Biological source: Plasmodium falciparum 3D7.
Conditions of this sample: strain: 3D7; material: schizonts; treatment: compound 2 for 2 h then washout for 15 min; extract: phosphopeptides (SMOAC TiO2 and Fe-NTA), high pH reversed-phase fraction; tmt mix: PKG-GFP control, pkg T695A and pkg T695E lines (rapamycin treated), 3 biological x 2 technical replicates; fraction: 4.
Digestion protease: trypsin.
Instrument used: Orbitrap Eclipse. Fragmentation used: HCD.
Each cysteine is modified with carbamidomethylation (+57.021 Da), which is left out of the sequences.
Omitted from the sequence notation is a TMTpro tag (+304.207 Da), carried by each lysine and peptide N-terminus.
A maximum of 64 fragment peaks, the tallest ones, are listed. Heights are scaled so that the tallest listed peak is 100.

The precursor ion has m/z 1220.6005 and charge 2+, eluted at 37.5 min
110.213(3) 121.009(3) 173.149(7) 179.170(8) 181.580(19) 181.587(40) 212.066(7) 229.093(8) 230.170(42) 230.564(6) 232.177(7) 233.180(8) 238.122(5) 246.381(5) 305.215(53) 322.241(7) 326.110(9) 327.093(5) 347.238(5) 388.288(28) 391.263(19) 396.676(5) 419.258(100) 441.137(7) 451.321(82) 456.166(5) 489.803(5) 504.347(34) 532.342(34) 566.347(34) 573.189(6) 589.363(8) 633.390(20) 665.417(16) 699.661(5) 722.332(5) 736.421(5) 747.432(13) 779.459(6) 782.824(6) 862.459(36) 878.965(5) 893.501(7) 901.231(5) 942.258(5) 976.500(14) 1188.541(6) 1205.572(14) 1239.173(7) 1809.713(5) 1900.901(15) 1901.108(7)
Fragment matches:
451.321: y1 +K
566.347: y2 +D
665.417: y3 +V
779.459: y4 +N
893.501: y5 +N
419.258: b1 +N
532.342: b2 +I
633.390: b3 +T
747.432: b4 +N
862.459: b5 +D
976.500: b6 +N
1205.572: b8 +ND
1188.541: b8-NH3
391.263: a1
504.347: a2
229.093: int NN
305.215: cleaved tag
Sequence: NITNDNNDNNNNNVDK [confident, 99%]
Precursor error: -0.3 ppm | Intensity explained: 61% | Bonds covered: 12 of 15 | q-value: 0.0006 | Protein: histone acetyltransferase (PF3D7_0823300, Q8IB67) | Neutral mass: 2439.186 Da | Order taken from the database: N7-D8